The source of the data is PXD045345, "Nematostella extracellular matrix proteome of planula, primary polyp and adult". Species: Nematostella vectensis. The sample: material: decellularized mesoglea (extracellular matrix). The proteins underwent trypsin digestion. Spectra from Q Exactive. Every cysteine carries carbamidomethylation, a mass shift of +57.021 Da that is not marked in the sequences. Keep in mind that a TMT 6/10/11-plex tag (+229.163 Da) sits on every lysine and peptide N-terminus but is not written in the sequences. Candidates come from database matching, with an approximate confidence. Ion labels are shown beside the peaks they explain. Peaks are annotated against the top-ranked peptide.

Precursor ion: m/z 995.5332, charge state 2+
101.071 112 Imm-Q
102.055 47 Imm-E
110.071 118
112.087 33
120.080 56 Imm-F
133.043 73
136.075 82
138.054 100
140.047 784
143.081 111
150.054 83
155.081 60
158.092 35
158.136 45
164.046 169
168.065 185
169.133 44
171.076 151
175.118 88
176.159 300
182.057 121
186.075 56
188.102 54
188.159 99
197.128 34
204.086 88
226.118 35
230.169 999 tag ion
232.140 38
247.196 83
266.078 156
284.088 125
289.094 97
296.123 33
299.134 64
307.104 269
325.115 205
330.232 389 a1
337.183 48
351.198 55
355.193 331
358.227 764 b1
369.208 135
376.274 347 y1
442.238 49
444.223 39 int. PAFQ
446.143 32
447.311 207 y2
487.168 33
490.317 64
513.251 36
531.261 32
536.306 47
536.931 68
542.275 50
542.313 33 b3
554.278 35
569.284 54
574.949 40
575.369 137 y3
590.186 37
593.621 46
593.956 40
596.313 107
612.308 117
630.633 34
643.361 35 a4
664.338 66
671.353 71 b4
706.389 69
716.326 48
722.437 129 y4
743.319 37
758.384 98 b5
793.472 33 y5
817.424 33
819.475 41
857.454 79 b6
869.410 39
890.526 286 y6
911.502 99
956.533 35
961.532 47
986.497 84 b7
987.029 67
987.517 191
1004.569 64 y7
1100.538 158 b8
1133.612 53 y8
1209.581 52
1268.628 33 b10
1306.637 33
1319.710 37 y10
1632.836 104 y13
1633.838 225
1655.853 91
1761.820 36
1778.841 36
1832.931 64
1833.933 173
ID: QPSESVENPAFQAK
Confidence: almost certain
Modified residues: only the fixed ones | Formula: C82[13C]8H142N20[15N]2O28 | Explained intensity: 39% | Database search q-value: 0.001 | Protein's organism: Nematostella vectensis | Measured neutral mass: 1989.052 Da | Stretches of unproven order: P2-S3